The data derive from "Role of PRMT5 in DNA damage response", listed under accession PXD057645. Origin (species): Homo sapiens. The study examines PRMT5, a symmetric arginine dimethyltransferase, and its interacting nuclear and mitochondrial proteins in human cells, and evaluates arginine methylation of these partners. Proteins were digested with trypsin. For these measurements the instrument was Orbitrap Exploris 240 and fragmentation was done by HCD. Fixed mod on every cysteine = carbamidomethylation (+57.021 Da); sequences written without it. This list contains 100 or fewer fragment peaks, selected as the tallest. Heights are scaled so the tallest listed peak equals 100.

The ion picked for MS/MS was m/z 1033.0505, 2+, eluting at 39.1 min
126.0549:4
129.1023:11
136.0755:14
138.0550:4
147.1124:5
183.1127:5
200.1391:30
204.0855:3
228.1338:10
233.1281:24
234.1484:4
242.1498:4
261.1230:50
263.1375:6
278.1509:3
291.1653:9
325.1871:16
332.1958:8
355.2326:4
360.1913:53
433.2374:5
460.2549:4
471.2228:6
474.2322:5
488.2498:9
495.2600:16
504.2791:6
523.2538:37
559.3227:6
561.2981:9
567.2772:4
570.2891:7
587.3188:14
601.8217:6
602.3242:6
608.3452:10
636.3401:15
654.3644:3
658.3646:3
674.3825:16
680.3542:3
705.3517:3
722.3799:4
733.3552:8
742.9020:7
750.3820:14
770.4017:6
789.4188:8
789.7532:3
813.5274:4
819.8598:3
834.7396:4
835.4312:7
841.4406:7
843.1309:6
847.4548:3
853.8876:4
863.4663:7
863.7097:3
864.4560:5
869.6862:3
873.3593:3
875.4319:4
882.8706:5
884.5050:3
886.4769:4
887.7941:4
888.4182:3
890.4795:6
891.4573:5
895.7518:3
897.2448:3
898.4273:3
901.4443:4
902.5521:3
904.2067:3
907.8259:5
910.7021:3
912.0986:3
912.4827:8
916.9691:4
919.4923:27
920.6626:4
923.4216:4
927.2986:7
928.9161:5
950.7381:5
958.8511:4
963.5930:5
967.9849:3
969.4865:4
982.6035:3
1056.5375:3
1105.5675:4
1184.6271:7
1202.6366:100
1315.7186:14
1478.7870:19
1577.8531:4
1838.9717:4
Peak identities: y1 +K (147.1124), y3 +GS (291.1653), y5 +AA (433.2374), y6 +A (504.2791), y7 +G (561.2981), y8 +L (674.3825), y13 (1202.6366), y13²⁺ (601.8217), y14 +I (1315.7186), y14²⁺ (658.3646), y15 +Y (1478.7870), y16 +V (1577.8531), y18²⁺ +PY (919.4923), b2 +NL (228.1338), b3 +P (325.1871), b4 +Y (488.2498), b5 +V (587.3188), b6 +Y (750.3820), b7 +I (863.4663), y1-H2O (129.1023), y13-H2O (1184.6271), b4-NH3 (471.2228), b5-NH3 (570.2891), b6-NH3 (733.3552), a2 (200.1391), a4 (460.2549), a5 (559.3227), internal-PY-CO (233.1281), internal-LGA (242.1498), internal-PY (261.1230), internal-YV (263.1375), internal-PYV (360.1913), internal-PYVY (523.2538), internal-PYVYI (636.3401), immonium Y (136.0755), y13²⁺ iso1 (602.3242)
Peptide: NLPYVYIPSKTDLGAAAGSK
Estimated confidence: 0.99
Modifications: none
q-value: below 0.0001
Source protein: H/ACA ribonucleoprotein complex subunit 2 (NHP2, Q9NX24)
Location: 102-121